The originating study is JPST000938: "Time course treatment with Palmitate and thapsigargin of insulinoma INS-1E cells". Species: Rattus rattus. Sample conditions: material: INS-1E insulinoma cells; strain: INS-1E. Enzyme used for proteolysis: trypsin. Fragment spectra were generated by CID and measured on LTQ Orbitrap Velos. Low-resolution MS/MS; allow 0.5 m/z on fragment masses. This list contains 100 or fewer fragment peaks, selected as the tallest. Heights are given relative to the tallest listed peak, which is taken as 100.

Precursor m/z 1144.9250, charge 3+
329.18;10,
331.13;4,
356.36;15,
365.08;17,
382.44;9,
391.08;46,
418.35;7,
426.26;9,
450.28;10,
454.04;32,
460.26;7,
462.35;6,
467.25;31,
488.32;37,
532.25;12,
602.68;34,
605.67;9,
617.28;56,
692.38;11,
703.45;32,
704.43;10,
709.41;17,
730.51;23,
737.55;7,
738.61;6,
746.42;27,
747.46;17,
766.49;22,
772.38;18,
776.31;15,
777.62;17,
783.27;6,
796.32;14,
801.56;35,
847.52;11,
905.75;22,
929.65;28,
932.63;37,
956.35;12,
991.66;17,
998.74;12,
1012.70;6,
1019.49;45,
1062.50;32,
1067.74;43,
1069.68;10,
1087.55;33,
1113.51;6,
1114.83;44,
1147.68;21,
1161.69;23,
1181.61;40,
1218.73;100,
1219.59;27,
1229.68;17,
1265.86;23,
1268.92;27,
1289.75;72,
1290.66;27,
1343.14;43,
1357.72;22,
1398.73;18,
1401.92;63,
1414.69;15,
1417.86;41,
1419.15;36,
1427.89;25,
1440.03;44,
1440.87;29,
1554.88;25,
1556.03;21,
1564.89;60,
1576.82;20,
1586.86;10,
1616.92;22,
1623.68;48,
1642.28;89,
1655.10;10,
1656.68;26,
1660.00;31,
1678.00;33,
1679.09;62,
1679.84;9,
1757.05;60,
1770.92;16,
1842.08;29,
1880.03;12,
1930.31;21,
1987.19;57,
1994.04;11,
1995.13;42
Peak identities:
m/z 488.32: y4
m/z 617.28: y5
m/z 730.51: y6
m/z 801.56: y7
m/z 929.65: y8
m/z 1440.03: y13
m/z 1554.88: y14
m/z 932.63: b6
m/z 1147.68: b8
m/z 1218.73: b9
m/z 1289.75: b10
m/z 1417.86: b11
m/z 1564.89: b12
m/z 783.27: b12^2+
m/z 1678.00: b13
m/z 1994.04: b16
m/z 1660.00: b13-H2O
m/z 991.66: a7
m/z 1219.59: b9 isotope
m/z 1290.66: b10 isotope
m/z 1440.87: y13 isotope
m/z 1556.03: y14 isotope
Match: (itraq8)-SLQADISQAAQM(ox)INSDPNDALQALEILSR [high]
Modified residues: an iTRAQ 8-plex tag on the N-terminus and oxidation on M12
Theoretical neutral mass: 3431.7509 Da
Bond coverage: 14 of 28
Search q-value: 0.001